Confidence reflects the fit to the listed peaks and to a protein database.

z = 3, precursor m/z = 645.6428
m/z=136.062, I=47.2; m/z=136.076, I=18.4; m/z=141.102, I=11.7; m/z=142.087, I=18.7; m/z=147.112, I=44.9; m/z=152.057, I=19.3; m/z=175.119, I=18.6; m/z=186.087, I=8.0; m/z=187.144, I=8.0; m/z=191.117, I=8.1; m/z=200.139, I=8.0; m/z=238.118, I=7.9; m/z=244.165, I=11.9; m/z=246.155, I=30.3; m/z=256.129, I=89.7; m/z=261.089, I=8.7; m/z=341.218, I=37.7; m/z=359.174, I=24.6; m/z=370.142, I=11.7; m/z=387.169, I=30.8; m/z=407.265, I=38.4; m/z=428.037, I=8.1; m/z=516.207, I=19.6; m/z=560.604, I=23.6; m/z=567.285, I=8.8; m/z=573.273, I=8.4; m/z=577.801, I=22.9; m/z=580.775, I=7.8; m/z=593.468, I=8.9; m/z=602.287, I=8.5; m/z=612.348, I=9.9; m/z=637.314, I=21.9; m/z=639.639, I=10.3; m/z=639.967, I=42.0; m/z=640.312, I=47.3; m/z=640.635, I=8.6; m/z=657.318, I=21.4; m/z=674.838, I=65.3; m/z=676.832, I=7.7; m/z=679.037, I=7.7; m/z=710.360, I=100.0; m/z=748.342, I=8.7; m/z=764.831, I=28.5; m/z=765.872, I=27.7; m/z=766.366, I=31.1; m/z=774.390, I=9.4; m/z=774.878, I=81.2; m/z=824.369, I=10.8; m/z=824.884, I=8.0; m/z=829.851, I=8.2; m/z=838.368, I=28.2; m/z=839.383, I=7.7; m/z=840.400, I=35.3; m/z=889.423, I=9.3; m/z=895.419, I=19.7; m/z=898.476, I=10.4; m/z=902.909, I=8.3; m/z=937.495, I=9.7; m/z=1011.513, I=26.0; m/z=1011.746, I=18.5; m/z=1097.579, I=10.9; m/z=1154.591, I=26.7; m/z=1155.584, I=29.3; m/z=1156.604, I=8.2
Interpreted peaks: 147.112 (y1), 407.265 (y3), 1097.579 (y10), 1154.591 (y11), 577.801 (y11++), 674.838 (y13++), 710.360 (y14++), 774.878 (y15++), 840.400 (y16++), 560.604 (y16+++), 142.087 (b1), 256.129 (b2), 387.169 (b3), 516.207 (b4), 764.831 (b15++), 838.368 (b16++), 765.872 (y15-H2O++), 766.366 (y15-NH3++), 238.118 (b2-H2O), 370.142 (b3-NH3), 829.851 (b16-NH3++), 359.174 (a3), 639.639 (prec-H2O+++), 639.967 (prec-NH3+++), 186.087 (internal GGA), 261.089 (internal ME)
Match: (+27.99)-INMEAGHGGASGRFDFLK (85%)
Modifications: formylation on the N-terminus
Formula: C84H127N25O26S
Monoisotopic mass: 1933.9105 Da
Cleavages seen: 10 of 17
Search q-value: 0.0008
Organism: Caulobacter vibrioides
Observed mass: 1933.907 Da
Order not fixed by the main ion series: G6-H7, G9-D15

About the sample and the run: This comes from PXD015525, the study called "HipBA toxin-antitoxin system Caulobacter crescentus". Organism of origin: Caulobacter vibrioides NA1000. Conditions of this sample: strain: NA1000; material: cells; genotype: wild type; time: exponential phase; medium: PYE; extract: SCX fraction, IMAC phosphopeptide enrichment. Peptides were produced with trypsin as the protease. Fragmentation was carried out by HCD, with Q Exactive as the instrument.